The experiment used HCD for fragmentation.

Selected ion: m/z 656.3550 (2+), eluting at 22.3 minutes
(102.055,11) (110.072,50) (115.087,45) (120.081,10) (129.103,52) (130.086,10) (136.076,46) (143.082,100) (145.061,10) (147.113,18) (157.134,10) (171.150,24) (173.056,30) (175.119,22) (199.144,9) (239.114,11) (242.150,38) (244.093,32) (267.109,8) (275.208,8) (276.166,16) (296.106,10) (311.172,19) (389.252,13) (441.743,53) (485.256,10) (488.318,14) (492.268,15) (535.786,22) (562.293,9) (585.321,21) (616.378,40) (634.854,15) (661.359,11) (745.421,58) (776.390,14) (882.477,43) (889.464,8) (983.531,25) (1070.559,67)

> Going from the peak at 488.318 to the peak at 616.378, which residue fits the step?
The interval measures 128.060 and matches glutamine (Q), residue mass 128.059.

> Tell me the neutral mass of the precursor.
1310.695 Da; that is (m/z − 1.00728) times 2.

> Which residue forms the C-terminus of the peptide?
T, that is, threonine.

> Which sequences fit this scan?
[Carbamyl]-VVSTHEQVLRT - confident, 99%

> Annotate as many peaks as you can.
276.166: y2
389.252: y3
488.318: y4
616.378: y5
745.421: y6
882.477: y7
441.743: y7++
983.531: y8
492.268: y8++
1070.559: y9
535.786: y9++
585.321: y10++
143.082: b1
242.150: b2
102.055: y1-H2O
311.172: b3-H2O
115.087: a1
239.114: int TH
267.109: int HE
110.072: H immonium

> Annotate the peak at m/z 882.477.
The peak at m/z 882.477 is assigned to y7, which represents the last 7 residues (HEQVLRT), charge 1+.